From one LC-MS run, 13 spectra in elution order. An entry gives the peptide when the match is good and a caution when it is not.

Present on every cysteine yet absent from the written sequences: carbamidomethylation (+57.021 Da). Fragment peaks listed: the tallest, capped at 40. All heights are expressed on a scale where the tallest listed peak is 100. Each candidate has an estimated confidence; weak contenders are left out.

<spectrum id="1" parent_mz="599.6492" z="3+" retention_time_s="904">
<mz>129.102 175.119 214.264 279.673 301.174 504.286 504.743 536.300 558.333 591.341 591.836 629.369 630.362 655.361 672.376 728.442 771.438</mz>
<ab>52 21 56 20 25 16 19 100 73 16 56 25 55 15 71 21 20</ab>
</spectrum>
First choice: not identified

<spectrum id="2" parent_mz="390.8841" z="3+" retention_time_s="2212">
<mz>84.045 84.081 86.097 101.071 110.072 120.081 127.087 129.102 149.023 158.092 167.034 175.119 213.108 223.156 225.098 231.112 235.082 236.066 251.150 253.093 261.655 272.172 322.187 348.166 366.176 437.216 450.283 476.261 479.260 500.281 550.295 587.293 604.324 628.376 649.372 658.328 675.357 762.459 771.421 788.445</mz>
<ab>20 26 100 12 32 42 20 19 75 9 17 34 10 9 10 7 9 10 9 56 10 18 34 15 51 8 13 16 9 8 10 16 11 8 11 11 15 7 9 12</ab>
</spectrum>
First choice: LDHLAQK[+43.0058]FR
Chance of being right: 85%
Competing matches: something else [15%]
Assigned peaks: 84.045 immonium Q-NH3 | 86.097 immonium L/I | 101.071 immonium Q | 110.072 immonium H | 120.081 immonium F | 158.092 y1-NH3+ | 175.119 y1+ | 223.156 int HL-CO | 225.098 int DH-CO | 251.150 int HL | 253.093 int DH | 322.187 y2+ | 348.166 b3-H2O+ | 366.176 b3+ | 437.216 int DHLA | 476.261 y3-NH3+ | 479.260 b4+ | 550.295 b5+ | 604.324 y4-NH3+ | 675.357 y5-NH3+ | 788.445 y6-NH3+

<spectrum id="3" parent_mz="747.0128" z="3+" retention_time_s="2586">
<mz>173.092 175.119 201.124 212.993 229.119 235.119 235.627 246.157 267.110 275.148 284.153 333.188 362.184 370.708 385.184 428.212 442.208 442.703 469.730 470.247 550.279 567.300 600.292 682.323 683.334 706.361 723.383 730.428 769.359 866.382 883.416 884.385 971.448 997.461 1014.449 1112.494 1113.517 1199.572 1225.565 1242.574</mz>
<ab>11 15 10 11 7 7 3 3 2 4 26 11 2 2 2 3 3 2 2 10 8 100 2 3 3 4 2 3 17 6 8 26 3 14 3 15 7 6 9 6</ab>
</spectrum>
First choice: TALEHK[+43.0058]CMLDIDSDPHSAR
Chance of being right: 90%
Assigned peaks: 173.092 b2+ | 175.119 y1+ | 201.124 int LD-CO | 229.119 int LD | 235.119 int PH | 235.627 y4++ | 246.157 y2+ | 267.110 int EH | 275.148 y5-H2O++ | 284.153 y5++ | 333.188 y3+ | 385.184 y7++ | 442.208 b7++ | 442.703 y8++ | 470.247 y4+ | 550.279 y5-NH3+ | 567.300 y5+ | 682.323 y6+ | 706.361 b6-NH3+ | 723.383 b6+ | 769.359 y7+ | 866.382 b7-NH3+ | 883.416 b7+ | 884.385 y8+ | 997.461 y9+ | 1014.449 b8+ | 1112.494 y10+ | 1225.565 y11+ | 1242.574 b10+

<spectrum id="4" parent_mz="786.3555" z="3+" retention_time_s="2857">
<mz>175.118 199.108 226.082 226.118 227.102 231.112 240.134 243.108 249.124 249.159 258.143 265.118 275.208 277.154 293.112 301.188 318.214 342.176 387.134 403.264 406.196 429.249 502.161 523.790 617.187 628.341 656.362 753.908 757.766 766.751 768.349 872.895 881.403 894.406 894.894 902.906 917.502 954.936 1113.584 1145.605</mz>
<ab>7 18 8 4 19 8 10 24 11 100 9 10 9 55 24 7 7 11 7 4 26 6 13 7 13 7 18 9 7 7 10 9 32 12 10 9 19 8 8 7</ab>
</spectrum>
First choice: no confident match

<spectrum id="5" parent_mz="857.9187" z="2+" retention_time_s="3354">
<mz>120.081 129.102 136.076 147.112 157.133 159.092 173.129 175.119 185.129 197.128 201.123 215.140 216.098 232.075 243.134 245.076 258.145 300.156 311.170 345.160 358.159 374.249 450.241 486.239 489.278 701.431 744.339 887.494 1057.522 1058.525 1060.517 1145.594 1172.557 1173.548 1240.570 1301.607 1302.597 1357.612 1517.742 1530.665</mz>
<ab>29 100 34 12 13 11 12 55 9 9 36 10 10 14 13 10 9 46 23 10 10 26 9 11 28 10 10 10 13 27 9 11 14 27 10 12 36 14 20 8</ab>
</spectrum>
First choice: IADIEDSLLEEHSSR via the M+1 peak
Chance of being right: 99%
Assigned peaks: 157.133 a2+ | 175.119 y1+ | 185.129 b2+ | 300.156 b3+ | 358.159 int DIE | 486.239 y4+ | 744.339 b7+ | 1057.522 y9+ | 1058.525 y9+ isotope | 1172.557 y10+ | 1301.607 y11+

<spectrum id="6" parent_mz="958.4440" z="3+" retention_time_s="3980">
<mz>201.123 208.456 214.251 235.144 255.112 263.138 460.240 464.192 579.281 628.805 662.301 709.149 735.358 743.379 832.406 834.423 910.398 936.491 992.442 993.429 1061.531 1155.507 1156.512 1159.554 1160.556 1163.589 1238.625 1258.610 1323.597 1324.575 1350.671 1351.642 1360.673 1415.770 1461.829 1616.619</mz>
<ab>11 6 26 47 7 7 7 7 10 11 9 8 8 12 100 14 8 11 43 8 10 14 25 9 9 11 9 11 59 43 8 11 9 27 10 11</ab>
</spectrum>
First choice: VYEGNMLKVEWAEPAYCPSAEETAK via the M+1 peak
Chance of being right: 90%
Assigned peaks: 201.123 y2-NH3+ | 235.144 a2+ | 263.138 b2+ | 662.301 y12++ | 735.358 y7+ | 832.406 y8+ | 992.442 y9+ | 1155.507 y10+ | 1156.512 y10+ isotope | 1163.589 b10+ | 1323.597 y12+

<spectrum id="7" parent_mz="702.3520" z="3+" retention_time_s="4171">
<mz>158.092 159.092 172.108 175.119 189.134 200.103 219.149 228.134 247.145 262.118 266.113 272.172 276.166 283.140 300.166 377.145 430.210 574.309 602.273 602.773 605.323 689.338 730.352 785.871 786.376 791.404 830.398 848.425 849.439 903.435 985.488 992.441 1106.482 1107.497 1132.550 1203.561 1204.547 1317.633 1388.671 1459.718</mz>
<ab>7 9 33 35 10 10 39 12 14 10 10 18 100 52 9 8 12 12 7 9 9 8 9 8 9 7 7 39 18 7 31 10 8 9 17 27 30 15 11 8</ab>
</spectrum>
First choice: [+43.0058]-KQFAQAANAFHGWLTDTR
Chance of being right: 75%
Competing matches: K[+43.0058]QFAQAANAFHGWLTDTR [10%]
Localization is not certain.
Assigned peaks, assuming the first: 158.092 y1-NH3+ | 159.092 immonium W | 172.108 b1+ | 175.119 y1+ | 200.103 int AQ | 272.172 a2+ | 276.166 y2+ | 283.140 b2-NH3+ | 300.166 b2+ | 430.210 b3-NH3+ | 605.323 y5+ | 730.352 y13++ | 785.871 y14-NH3++ | 786.376 y14-NH3++ isotope | 791.404 y6+ | 848.425 y7+ | 903.435 y16++ | 985.488 y8+ | 1132.550 y9+ | 1317.633 y11+ | 1388.671 y12+ | 1459.718 y13+

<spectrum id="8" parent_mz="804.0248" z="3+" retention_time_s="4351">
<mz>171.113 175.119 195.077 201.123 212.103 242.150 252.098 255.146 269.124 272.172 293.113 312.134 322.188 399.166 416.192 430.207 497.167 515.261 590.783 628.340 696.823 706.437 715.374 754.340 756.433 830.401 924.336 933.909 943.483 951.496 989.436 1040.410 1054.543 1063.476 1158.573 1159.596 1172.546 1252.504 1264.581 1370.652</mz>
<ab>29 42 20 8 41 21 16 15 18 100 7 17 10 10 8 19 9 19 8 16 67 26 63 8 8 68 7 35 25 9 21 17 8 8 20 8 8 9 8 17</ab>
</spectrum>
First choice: NPGFQPFDDPDSQIDSLNEPR with a sodium ion in place of a proton (+21.982 Da); the site is not settled
Chance of being right: 90%
Assigned peaks: 175.119 y1+ | 195.077 b2-NH3+ | 201.123 int SL | 212.103 b2+ | 242.150 int QI | 252.098 b3-NH3+ | 255.146 y2-NH3+ | 269.124 b3+ | 272.172 y2+ | 399.166 b4-NH3+ | 416.192 b4+ | 430.207 int PGFQ | 497.167 int PFDD[+21.9819] | 515.261 y4+ | 628.340 y5+ | 715.374 y6+ | 754.340 y13++ | 830.401 y7+ | 933.909 y16++ | 943.483 y8+ | 1040.410 b9+ | 1158.573 y10+ | 1370.652 y12+

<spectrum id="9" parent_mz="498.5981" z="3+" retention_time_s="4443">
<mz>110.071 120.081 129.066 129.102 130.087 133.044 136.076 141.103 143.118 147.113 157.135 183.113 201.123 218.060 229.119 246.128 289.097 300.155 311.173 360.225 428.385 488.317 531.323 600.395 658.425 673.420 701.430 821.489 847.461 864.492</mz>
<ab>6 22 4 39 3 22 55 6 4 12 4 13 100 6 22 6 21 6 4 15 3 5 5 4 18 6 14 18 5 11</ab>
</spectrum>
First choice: DLAGCIYGLK[+43.0058]NVK
Chance of being right: 85%
Competing matches: something else [15%]
Assigned peaks: 129.066 int AG | 129.102 y1-H2O+ | 130.087 y1-NH3+ | 133.044 immonium C(cam) | 136.076 immonium Y | 147.113 y1+ | 201.123 a2+ | 218.060 int GC | 229.119 b2+ | 289.097 int AGC | 300.155 b3+ | 360.225 y3+ | 531.323 y4+ | 701.430 y6+ | 847.461 y7-NH3+ | 864.492 y7+

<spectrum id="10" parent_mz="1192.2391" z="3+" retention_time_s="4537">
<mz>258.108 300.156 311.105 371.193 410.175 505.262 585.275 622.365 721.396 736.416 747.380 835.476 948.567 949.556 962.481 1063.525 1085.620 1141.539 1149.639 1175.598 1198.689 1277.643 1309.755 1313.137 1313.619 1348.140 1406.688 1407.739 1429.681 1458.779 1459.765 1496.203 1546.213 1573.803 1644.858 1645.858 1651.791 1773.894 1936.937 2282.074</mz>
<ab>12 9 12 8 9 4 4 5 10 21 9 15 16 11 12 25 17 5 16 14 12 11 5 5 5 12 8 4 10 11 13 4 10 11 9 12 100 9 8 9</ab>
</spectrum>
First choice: ILGEATMYADNIDTEYEADMELHLVNGKVYR via the M+1 peak
Chance of being right: 90%
Assigned peaks: 258.108 int GEA | 300.156 int LGE | 371.193 int LGEA | 622.365 y5+ | 721.396 y12-NH3++ | 736.416 y6+ | 835.476 y7+ | 948.567 y8+ | 1085.620 y9+ | 1141.539 y19++ | 1198.689 y10+ | 1309.755 y11-H2O+ | 1348.140 y23++ | 1429.681 y24++ | 1458.779 y12+ | 1573.803 y13+ | 1644.858 y14+ | 1645.858 y14+ isotope | 1773.894 y15+ | 1936.937 y16+ | 2282.074 y19+

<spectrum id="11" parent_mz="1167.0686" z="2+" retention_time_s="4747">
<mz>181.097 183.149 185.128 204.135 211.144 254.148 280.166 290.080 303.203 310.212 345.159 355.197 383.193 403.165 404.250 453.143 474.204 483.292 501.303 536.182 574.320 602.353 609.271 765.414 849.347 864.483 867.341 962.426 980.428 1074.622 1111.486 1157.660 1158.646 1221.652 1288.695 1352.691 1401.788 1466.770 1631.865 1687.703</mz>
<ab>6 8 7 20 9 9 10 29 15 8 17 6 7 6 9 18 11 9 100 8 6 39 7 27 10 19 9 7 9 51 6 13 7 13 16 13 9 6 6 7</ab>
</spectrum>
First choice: ALCEYTELMM[+15.9949]PIVYTPTVGK via the M+1 peak
Chance of being right: 99%
Assigned peaks: 183.149 int PI-CO | 185.128 b2+ | 204.135 y2+ | 211.144 int PI | 290.080 int CE | 303.203 y3+ | 310.212 int PIV | 345.159 b3+ | 355.197 int PTVG | 403.165 int LCE | 404.250 y4+ | 453.143 int CEY | 474.204 b4+ | 483.292 y5-H2O+ | 501.303 y5+ | 574.320 int PIVYT | 602.353 y6+ | 765.414 y7+ | 849.347 b7-H2O+ | 864.483 y8+ | 962.426 b8-H2O+ | 980.428 b8+ | 1074.622 y10+ | 1111.486 b9+ | 1157.660 y11-CH4SO+ | 1221.652 y11+ | 1288.695 y12-CH4SO+ | 1352.691 y12+ | 1401.788 y13-CH4SO+ | 1631.865 y15-CH4SO+

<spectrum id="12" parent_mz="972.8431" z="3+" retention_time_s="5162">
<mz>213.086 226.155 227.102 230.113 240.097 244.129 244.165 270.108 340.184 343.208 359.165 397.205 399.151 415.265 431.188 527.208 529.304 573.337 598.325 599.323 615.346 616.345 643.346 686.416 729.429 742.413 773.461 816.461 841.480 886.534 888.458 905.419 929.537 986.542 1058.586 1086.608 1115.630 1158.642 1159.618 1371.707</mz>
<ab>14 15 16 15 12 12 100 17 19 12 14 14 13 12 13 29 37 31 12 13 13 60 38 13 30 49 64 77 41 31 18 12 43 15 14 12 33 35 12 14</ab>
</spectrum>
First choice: VVFGPELVMLGPDEQFTQLSISGGK[+43.0058]PK
Chance of being right: 40%
Competing matches: something else [60%]
Assigned peaks: 213.086 int PD | 226.155 y2-H2O+ | 227.102 int PE | 230.113 int TQ | 244.165 y2+ | 270.108 int GPD | 340.184 int PEL | 397.205 int GPEL | 399.151 int GPDE | 415.265 y3+ | 529.304 y5+ | 598.325 y6-H2O+ | 599.323 y6-NH3+ | 616.345 y6+ | 729.429 y7+ | 742.413 b7+ | 816.461 y8+ | 841.480 b8+ | 929.537 y9+ | 1158.642 y11+

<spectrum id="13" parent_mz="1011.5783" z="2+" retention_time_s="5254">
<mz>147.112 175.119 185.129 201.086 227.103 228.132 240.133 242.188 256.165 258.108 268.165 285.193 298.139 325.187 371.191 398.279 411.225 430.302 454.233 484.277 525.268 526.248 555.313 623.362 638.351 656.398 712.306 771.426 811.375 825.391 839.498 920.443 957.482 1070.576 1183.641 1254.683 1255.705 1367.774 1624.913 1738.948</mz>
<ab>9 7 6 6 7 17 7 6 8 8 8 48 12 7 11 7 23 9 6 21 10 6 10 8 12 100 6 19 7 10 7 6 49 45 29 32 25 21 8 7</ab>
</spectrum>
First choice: LK[+43.0058]IDAALAILGEDPEALVK
Chance of being right: 90%
Assigned peaks: 147.112 y1+ | 185.129 int AL | 201.086 int EA | 227.103 int PE | 256.165 int AAL | 258.108 int DAA | 268.165 b2-NH3+ | 285.193 b2+ | 298.139 int PEA | 371.191 int IDAA | 398.279 b3+ | 411.225 int PEAL | 430.302 y4+ | 638.351 b6-NH3+ | 656.398 y6+ | 771.426 y7+ | 839.498 b8+ | 957.482 y9+ | 1070.576 y10+ | 1183.641 y11+ | 1254.683 y12+ | 1367.774 y13+

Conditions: Species: Dreissena polymorpha. The study looks for immune proteins of the zebra mussel Dreissena polymorpha by exposing pooled hemolymph ex vivo for 4 h to the protozoan Cryptosporidium parvum or to RNA poly I:C (a virus mimic), against unexposed controls. Hemocytes and plasma were analysed separately by label-free shotgun proteomics, with five replicates per condition and compartment. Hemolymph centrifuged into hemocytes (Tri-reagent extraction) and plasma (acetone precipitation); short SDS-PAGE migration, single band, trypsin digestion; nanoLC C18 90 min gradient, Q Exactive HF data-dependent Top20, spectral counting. Protein cleavage by trypsin. MS/MS acquired on Q Exactive HF.